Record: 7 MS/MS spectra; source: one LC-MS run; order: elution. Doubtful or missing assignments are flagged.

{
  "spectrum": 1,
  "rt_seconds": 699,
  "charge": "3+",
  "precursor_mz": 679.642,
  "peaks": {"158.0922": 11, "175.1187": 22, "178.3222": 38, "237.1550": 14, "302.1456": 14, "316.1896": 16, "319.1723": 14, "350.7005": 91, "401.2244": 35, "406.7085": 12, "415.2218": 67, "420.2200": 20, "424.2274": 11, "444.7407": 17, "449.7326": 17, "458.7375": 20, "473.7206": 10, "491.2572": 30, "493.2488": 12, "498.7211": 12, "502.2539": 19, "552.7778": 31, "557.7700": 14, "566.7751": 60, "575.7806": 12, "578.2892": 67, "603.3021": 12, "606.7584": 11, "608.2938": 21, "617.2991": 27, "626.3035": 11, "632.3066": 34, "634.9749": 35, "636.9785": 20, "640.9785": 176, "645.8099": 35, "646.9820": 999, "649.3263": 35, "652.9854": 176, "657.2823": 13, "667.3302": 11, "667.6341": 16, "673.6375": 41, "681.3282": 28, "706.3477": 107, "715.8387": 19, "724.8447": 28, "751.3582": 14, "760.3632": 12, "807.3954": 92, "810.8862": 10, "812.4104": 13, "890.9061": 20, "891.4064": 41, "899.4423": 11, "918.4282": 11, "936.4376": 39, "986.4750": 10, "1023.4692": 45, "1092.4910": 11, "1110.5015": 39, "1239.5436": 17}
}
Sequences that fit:
1. (tmt)-SRTGSES(ph)SQ(deam)TGASATSGR | very likely
Theoretical neutral mass: 2035.9011 Da
Bond coverage: 13 of 17
Precursor neutral mass: 2035.904 Da
Marked peaks: 175.1187 = y(1) | 319.1723 = y(3) | 420.2200 = y(4) | 491.2572 = y(5) | 578.2892 = y(6) | 649.3263 = y(7) | 706.3477 = y(8) | 807.3954 = y(9) | 936.4376 = y(10) | 1023.4692 = y(11) | 237.1550 = b(2)++ | 316.1896 = b(4)++ | 424.2274 = b(6)++ | 158.0922 = y(1)-NH3 | 302.1456 = y(3)-NH3 | 918.4282 = y(10)-H2O | 1092.4910 = y(12)-H3PO4 | 350.7005 = b(5)-H2O++ | 415.2218 = b(6)-H2O++ | 458.7375 = b(7)-H3PO4++ | 498.7211 = b(7)-H2O++ | 502.2539 = b(8)-H3PO4++ | 566.7751 = b(9)-H3PO4++ | 606.7584 = b(9)-H2O++ | 617.2991 = b(10)-H3PO4++ | 657.2823 = b(10)-H2O++ | 645.8099 = b(11)-H3PO4++ | 681.3282 = b(12)-H3PO4++ | 724.8447 = b(13)-H3PO4++ | 760.3632 = b(14)-H3PO4++ | 810.8862 = b(15)-H3PO4++ | 646.9820 = p-H3PO4+++ | 673.6375 = p-H2O+++

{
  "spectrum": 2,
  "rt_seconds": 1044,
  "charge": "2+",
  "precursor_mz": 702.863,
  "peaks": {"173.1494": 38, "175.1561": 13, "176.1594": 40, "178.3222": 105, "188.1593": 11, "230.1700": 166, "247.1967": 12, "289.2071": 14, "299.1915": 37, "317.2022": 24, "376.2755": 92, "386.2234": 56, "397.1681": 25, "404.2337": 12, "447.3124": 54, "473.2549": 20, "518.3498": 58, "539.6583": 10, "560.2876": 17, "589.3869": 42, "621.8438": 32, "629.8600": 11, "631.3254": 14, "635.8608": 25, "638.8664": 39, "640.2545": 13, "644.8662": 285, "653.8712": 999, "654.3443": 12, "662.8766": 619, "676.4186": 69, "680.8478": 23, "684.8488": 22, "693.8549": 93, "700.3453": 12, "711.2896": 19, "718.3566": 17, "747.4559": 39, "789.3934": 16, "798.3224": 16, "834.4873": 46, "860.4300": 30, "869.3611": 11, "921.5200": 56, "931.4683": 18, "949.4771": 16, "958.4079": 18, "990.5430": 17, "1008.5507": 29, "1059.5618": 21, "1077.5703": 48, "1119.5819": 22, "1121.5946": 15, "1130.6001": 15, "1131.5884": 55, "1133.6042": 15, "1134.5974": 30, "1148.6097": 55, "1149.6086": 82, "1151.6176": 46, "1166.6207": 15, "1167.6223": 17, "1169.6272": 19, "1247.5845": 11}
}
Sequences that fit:
1. (tmt)-S(ph)SSSASAAAK(tmt) | likely
2. (tmt)-SS(ph)SSASAAAK(tmt) | long shot
3. (tmt)-SSS(ph)SASAAAK(tmt) | long shot
Too few site-determining ions to place the modification firmly.
Precursor neutral mass: 1403.711 Da
Marked peaks under the best match: 376.2755 = y(1) | 447.3124 = y(2) | 518.3498 = y(3) | 589.3869 = y(4) | 676.4186 = y(5) | 747.4559 = y(6) | 834.4873 = y(7) | 921.5200 = y(8) | 1008.5507 = y(9) | 397.1681 = b(1) | 958.4079 = b(8) | 990.5430 = y(9)-H2O | 386.2234 = b(2)-H3PO4 | 473.2549 = b(3)-H3PO4 | 560.2876 = b(4)-H3PO4 | 640.2545 = b(4)-H2O | 631.3254 = b(5)-H3PO4 | 711.2896 = b(5)-H2O | 718.3566 = b(6)-H3PO4 | 798.3224 = b(6)-H2O | 789.3934 = b(7)-H3PO4 | 869.3611 = b(7)-H2O | 860.4300 = b(8)-H3PO4 | 931.4683 = b(9)-H3PO4 | 653.8712 = p-H3PO4++ | 693.8549 = p-H2O++ | 230.1700 = tag ion

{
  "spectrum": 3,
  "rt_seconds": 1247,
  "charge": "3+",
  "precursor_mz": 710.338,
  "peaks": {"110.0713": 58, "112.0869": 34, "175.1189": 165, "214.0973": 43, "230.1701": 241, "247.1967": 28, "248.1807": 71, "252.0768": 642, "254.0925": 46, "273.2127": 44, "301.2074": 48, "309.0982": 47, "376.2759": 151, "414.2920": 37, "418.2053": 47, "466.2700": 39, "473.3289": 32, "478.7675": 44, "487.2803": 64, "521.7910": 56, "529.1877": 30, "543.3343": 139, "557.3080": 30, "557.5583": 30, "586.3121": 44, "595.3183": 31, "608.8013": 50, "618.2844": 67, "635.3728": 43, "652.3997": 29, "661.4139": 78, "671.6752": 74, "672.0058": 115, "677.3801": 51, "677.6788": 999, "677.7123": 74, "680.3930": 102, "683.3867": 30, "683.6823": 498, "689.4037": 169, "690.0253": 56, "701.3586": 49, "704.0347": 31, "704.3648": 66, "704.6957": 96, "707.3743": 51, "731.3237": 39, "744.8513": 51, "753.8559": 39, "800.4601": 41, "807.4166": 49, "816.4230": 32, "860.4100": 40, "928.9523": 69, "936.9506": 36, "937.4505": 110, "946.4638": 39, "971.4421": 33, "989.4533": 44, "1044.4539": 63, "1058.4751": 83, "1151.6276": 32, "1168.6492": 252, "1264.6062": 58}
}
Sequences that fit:
1. (tmt)-ALEHHRS(ph)EIQ(deam)AEQDR | very likely
Theoretical neutral mass: 2127.9902 Da
Bond coverage: 10 of 14
Precursor neutral mass: 2127.992 Da
Marked peaks: 175.1189 = y(1) | 418.2053 = y(3) | 618.2844 = y(5) | 860.4100 = y(7) | 989.4533 = y(8) | 301.2074 = b(1) | 414.2920 = b(2) | 543.3343 = b(3) | 680.3930 = b(4) | 487.2803 = b(6)++ | 971.4421 = y(8)-H2O | 1058.4751 = y(9)-H3PO4 | 744.8513 = y(12)-H3PO4++ | 478.7675 = b(6)-NH3++ | 521.7910 = b(7)-H3PO4++ | 586.3121 = b(8)-H3PO4++ | 707.3743 = b(10)-H3PO4++ | 807.4166 = b(12)-H3PO4++ | 928.9523 = b(14)-H3PO4++ | 273.2127 = a(1) | 652.3997 = a(4) | 677.6788 = p-H3PO4+++ | 110.0713 = immonium H | 112.0869 = immonium R-NH3 | 230.1701 = tag ion

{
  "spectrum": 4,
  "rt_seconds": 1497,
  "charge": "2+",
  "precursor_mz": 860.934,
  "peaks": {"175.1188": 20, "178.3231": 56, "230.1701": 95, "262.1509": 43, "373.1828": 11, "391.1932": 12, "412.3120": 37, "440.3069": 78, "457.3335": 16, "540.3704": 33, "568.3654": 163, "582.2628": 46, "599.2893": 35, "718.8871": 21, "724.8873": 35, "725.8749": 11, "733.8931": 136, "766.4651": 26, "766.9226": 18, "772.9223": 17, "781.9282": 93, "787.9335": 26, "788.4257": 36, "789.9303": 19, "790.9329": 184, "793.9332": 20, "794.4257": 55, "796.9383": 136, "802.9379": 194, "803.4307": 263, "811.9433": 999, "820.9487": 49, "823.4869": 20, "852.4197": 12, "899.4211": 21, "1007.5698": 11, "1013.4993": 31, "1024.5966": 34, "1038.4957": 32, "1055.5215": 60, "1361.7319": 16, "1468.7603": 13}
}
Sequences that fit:
1. (tmt)-PLQPTGPSS(ph)RESR | very likely
2. (tmt)-PLQPTGPS(ph)SRESR | long shot
Too few site-determining ions to place the modification firmly.
Theoretical neutral mass: 1719.8508 Da
Bond coverage: 8 of 12
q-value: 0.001
Precursor neutral mass: 1719.853 Da
Marked peaks under the best match: 175.1188 = y(1) | 262.1509 = y(2) | 391.1932 = y(3) | 440.3069 = b(2) | 568.3654 = b(3) | 766.4651 = b(5) | 823.4869 = b(6) | 1007.5698 = b(8) | 373.1828 = y(3)-H2O | 1055.5215 = y(10)-H3PO4 | 1361.7319 = b(11)-H3PO4 | 724.8873 = b(12)-H3PO4++ | 412.3120 = a(2) | 540.3704 = a(3) | 811.9433 = p-H3PO4++ | 852.4197 = p-NH3++ | 230.1701 = tag ion

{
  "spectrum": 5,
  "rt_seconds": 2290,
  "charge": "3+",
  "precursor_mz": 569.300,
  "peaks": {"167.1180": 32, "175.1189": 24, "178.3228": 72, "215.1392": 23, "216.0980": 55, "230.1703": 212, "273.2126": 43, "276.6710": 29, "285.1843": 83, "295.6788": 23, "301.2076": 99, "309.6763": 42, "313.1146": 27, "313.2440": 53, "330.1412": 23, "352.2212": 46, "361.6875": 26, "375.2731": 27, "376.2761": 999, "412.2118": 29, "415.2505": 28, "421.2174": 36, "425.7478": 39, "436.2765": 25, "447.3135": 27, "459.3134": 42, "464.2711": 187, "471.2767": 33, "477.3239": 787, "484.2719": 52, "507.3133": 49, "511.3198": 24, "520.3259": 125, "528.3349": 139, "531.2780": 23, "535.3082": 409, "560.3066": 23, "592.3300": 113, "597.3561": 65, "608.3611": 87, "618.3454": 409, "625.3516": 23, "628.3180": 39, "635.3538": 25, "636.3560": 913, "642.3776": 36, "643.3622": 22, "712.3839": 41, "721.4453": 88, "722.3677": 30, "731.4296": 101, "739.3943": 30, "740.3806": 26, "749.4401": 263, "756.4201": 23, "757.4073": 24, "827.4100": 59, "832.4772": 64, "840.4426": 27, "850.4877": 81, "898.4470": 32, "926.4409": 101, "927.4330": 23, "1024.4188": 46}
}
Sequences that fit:
1. (tmt)-AYATITNNC(mmts)TK(tmt) selected as M+2 | likely
2. (tmt)-AYATITN(deam)NC(mmts)TK(tmt) selected as M+1 | long shot
3. (tmt)-AYATITNN(deam)C(mmts)TK(tmt) selected as M+1 | long shot
Deamidation and a 13C precursor both add about 1 Da.
Precursor neutral mass: 1704.878 Da (M+2 peak)
Marked peaks under the best match: 376.2761 = y(1) | 477.3239 = y(2) | 301.2076 = b(1) | 464.2711 = b(2) | 535.3082 = b(3) | 636.3560 = b(4) | 749.4401 = b(5) | 850.4877 = b(6) | 459.3134 = y(2)-H2O | 618.3454 = b(4)-H2O | 731.4296 = b(5)-H2O | 832.4772 = b(6)-H2O | 273.2126 = a(1) | 436.2765 = a(2) | 507.3133 = a(3) | 608.3611 = a(4) | 721.4453 = a(5) | 215.1392 = int TI | 216.0980 = int TN | 330.1412 = int TNN | 230.1703 = tag ion

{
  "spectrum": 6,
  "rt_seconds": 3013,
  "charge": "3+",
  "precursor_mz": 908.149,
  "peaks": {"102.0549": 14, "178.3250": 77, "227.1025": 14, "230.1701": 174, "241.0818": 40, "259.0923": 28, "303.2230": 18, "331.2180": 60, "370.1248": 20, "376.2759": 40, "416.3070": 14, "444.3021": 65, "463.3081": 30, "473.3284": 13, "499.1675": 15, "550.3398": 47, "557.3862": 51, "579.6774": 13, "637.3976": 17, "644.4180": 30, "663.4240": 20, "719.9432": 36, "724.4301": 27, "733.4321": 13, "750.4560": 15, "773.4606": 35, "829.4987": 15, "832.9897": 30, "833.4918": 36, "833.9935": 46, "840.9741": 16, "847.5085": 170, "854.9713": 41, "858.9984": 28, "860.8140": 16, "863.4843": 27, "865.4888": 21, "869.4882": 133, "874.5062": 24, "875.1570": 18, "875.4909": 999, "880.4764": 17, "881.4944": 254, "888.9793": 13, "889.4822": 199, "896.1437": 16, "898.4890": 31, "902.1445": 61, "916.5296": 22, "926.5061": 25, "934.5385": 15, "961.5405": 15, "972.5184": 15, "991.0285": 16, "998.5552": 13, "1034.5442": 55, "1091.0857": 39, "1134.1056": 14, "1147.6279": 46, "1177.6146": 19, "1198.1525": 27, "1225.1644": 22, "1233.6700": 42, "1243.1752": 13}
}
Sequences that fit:
1. (tmt)-TLLSETSSQ(deam)S(ph)SK(tmt)SPSLSSK(tmt) | very likely
Theoretical neutral mass: 2721.4294 Da
Bond coverage: 15 of 18
Precursor neutral mass: 2721.425 Da
Marked peaks: 376.2759 = y(1) | 463.3081 = y(2) | 550.3398 = y(3) | 663.4240 = y(4) | 750.4560 = y(5) | 847.5085 = y(6) | 934.5385 = y(7) | 331.2180 = b(1) | 444.3021 = b(2) | 557.3862 = b(3) | 644.4180 = b(4) | 773.4606 = b(5) | 874.5062 = b(6) | 961.5405 = b(7) | 1177.6146 = b(9) | 733.4321 = y(5)-NH3 | 829.4987 = y(6)-H2O | 916.5296 = y(7)-H2O | 637.3976 = y(8)-H2O++ | 724.4301 = y(10)-H3PO4++ | 926.5061 = y(14)-H3PO4++ | 991.0285 = y(15)-H3PO4++ | 1034.5442 = y(16)-H3PO4++ | 1091.0857 = y(17)-H3PO4++ | 1147.6279 = y(18)-H3PO4++ | 889.4822 = b(13)-H3PO4++ | 303.2230 = a(1) | 416.3070 = a(2) | 875.4909 = p-H3PO4+++ | 902.1445 = p-H2O+++ | 102.0549 = immonium E | 230.1701 = tag ion

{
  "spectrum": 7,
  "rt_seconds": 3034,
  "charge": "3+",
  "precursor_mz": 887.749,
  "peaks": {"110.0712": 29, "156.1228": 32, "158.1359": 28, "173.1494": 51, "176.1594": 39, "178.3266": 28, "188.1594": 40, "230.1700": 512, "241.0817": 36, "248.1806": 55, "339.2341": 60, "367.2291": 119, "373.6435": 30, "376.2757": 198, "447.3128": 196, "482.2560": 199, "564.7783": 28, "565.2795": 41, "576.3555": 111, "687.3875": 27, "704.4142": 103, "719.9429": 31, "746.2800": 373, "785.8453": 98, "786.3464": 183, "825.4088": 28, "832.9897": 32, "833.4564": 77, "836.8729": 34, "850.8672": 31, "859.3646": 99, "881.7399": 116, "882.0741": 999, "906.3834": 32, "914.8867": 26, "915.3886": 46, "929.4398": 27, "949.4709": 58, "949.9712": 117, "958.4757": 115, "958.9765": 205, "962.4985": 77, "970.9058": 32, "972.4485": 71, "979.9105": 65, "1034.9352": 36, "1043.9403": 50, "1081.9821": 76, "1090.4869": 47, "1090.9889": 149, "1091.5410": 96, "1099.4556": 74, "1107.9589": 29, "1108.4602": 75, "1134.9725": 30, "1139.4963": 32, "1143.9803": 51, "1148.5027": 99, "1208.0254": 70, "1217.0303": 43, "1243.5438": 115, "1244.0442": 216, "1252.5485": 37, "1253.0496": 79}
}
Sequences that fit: no reliable match
Precursor neutral mass: 2660.225 Da

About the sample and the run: The material is from Mus musculus. The study asks how the natural compound Corylin delays aging in mice, using proteome, phosphoproteome and lysine acetylome profiling of quadriceps, kidney and liver from male and female mice. Young, aged, and aged Corylin-treated mice are compared, with samples multiplexed by TMT 10-plex labeling alongside a pooled reference channel. These runs are the phosphoproteome part. Conditions of this sample: strain: C57BL/6J; material: quadriceps muscle; extract: TiO2 phosphopeptide enrichment (acetyl-lysine flow-through); sex: male; mixed groups: young, aged, aged + Corylin, pooled reference. Protease used: trypsin. The data come from Orbitrap Fusion Lumos.